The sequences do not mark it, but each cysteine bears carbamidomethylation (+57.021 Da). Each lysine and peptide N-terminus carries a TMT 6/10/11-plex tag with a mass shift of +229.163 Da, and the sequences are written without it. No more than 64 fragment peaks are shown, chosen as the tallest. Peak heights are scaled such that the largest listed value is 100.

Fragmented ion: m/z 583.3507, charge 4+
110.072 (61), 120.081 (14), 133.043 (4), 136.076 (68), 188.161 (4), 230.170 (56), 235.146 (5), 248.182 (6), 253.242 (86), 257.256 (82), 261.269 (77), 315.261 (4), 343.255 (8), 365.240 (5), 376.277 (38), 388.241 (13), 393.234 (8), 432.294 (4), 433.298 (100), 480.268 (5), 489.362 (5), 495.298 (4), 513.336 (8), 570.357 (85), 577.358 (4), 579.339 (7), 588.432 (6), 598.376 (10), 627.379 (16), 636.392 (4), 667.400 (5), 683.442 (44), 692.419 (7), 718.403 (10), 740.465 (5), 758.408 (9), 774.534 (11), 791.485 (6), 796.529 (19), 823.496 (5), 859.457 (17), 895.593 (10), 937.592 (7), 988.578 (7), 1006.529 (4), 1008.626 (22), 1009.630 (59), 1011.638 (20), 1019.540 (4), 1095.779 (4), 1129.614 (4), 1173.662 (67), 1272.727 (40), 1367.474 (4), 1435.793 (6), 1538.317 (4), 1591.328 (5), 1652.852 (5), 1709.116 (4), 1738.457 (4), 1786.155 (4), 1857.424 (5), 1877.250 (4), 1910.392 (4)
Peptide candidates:
  KGAGTDANVYVILHGK, 0.99
Modifications: only the fixed ones; Calculated mass: 2329.3727 Da; Precursor error: +0.4 ppm; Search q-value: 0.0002; Protein's organism: Mytilus galloprovincialis; Observed mass: 2329.374 Da
Labelled peaks: imm. H at 110.072, imm. Y at 136.076, whole tag at 230.170, y_1 at 376.277, y_2 at 433.298, y_3 at 570.357, y_9++ at 636.392, y_4 at 683.442, b_10++ at 718.403, y_5 at 796.529, y_6 at 895.593, b_6 at 988.578, b_8 at 1173.662, b_9 at 1272.727, b_10 at 1435.793

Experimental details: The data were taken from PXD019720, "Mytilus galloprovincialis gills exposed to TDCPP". The sample is from Mytilus galloprovincialis. Gill proteins extracted in urea/thiourea/CHAPS, pooled (4 gills), acetone-precipitated, reduced, alkylated, trypsin-digested, TMT6plex-labelled, high-pH reversed-phase fractionated (8 fractions); nanoLC-MS/MS on an LTQ Orbitrap Elite. Sample conditions: run type: fraction series; material: gills; mixed conditions: control, solvent control (acetone) and TDCPP 10 µg/L at 7 and 28 days; extract: high pH reversed-phase peptide fraction; fraction: fraction 7. The protein sample was treated with trypsin for digestion. Acquisition was done on LTQ Orbitrap Elite.